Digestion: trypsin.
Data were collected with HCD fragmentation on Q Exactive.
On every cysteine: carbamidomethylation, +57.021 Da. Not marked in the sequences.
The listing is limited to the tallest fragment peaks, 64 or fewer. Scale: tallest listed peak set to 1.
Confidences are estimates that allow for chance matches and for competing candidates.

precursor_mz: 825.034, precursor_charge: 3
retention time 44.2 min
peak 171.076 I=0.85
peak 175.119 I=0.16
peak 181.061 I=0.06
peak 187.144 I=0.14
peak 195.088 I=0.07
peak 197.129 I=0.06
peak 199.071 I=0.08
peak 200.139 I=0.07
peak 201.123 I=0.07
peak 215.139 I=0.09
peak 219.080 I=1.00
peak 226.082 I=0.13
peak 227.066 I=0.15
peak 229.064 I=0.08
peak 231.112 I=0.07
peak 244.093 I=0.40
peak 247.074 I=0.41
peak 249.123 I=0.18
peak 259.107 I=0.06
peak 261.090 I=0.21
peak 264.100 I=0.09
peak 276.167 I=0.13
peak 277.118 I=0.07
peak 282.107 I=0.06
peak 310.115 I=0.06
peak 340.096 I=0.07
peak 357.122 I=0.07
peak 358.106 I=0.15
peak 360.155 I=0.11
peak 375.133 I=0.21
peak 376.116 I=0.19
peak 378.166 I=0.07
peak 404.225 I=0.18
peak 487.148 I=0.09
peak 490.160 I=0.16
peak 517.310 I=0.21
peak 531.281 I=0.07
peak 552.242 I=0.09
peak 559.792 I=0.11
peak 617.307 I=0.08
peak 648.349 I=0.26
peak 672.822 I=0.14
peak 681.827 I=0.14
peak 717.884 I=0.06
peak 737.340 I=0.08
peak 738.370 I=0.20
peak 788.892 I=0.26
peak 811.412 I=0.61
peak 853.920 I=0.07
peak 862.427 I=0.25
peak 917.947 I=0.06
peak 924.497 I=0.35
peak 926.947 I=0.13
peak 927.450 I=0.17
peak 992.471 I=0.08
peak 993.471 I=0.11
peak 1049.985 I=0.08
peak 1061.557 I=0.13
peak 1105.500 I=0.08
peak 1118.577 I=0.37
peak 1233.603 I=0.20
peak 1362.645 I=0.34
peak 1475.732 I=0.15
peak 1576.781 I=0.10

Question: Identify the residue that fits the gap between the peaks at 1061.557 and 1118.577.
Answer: Gap of 57.020 observed, consistent with residue mass 57.021 for glycine (G).

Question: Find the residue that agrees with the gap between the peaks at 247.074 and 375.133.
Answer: They sit 128.059 apart, and that matches glutamine (Q) (residue mass 128.059).

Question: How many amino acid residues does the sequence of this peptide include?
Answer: Length: 20 residues.

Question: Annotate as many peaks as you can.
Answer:
175.119	y(1)
276.167	y(2)
404.225	y(3)
517.310	y(4)
648.349	y(5)
811.412	y(6)
924.497	y(7)
1061.557	y(8)
531.281	y(8)++
1118.577	y(9)
559.792	y(9)++
1233.603	y(10)
617.307	y(10)++
1362.645	y(11)
681.827	y(11)++
1475.732	y(12)
738.370	y(12)++
1576.781	y(13)
788.892	y(13)++
862.427	y(14)++
926.947	y(15)++
992.471	y(16)++
1049.985	y(17)++
247.074	b(2)
375.133	b(3)
490.160	b(4)
672.822	y(11)-H2O++
853.920	y(14)-NH3++
917.947	y(15)-H2O++
1105.500	y(18)-NH3++
229.064	b(2)-H2O
357.122	b(3)-H2O
358.106	b(3)-NH3
219.080	a(2)
187.144	int TI-CO
195.088	int GH
197.129	int TI-H2O
215.139	int TI
231.112	int FT-H2O
244.093	int QD
249.123	int FT
259.107	int EF-H2O
261.090	int ME
277.118	int EF
310.115	int DGH
360.155	int EFT-H2O
376.116	int DME
378.166	int EFT
927.450	y(15)++ isotope

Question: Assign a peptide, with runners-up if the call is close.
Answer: DMQDMEFTIEDGHLYMLQTR - secure

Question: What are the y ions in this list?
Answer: y1, y2, y3, y4, y5, y6, y7, y8, y9, y10, y11, y12, y13, y14, y15, y16 and y17.

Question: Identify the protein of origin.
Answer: Pyruvate, phosphate dikinase (GKD85_04120, A0A3R6D8P8, Faecalibacterium prausnitzii), residues 325 to 344; it is shared, with other genes numbering 21.

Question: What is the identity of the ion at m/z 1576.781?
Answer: Ion y(13) is the peak at m/z 1576.781: the last 13 residues (TIEDGHLYMLQTR), charge 1+.